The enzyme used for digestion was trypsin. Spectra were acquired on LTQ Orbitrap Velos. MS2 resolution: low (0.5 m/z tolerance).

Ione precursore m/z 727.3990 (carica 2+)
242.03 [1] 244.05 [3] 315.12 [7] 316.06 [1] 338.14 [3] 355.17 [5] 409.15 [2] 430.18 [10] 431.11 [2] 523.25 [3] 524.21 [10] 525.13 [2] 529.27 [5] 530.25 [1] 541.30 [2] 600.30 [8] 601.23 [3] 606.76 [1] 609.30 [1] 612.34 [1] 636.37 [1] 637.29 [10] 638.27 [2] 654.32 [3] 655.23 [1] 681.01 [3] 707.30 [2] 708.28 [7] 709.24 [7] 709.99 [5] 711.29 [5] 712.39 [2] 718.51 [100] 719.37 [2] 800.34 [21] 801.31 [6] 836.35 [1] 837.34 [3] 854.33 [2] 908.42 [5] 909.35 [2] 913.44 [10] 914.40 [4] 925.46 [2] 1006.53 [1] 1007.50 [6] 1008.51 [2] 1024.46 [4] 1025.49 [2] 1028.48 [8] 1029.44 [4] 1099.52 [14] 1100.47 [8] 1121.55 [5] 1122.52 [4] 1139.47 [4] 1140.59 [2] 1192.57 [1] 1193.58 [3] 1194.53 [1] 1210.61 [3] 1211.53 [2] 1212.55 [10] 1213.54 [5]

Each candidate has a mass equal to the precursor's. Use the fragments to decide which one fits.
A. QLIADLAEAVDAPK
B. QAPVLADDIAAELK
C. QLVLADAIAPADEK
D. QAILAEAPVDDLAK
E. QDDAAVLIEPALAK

A - QLIADLAEAVDAPK. Series b and y, matched ions: 20 for A, 2 for B, 5 for C, 2 for D and 6 for E.

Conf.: confident, 99%
Fragment ions:
244.05	y2
315.12	y3
430.18	y4
529.27	y5
600.30	y6
800.34	y8
913.44	y9
1028.48	y10
1099.52	y11
1212.55	y12
355.17	b3
654.32	b6
925.46	b9
1024.46	b10
1139.47	b11
1210.61	b12
711.29	y7-H2O
338.14	b3-NH3
409.15	b4-NH3
523.25	b5-H2O
524.21	b5-NH3
636.37	b6-H2O
637.29	b6-NH3
707.30	b7-H2O
708.28	b7-NH3
837.34	b8-NH3
908.42	b9-NH3
1006.53	b10-H2O
1007.50	b10-NH3
1121.55	b11-H2O
1192.57	b12-H2O
1193.58	b12-NH3
718.51	p-H2O++
431.11	y4 M+1
525.13	b5-NH3 M+1
530.25	y5 M+1
601.23	y6 M+1
638.27	b6-NH3 M+1
655.23	b6 M+1
801.31	y8 M+1
909.35	b9-NH3 M+1
914.40	y9 M+1
1008.51	b10-NH3 M+1
1025.49	b10 M+1
1029.44	y10 M+1
1100.47	y11 M+1
1140.59	b11 M+1
1211.53	b12 M+1
1213.54	y12 M+1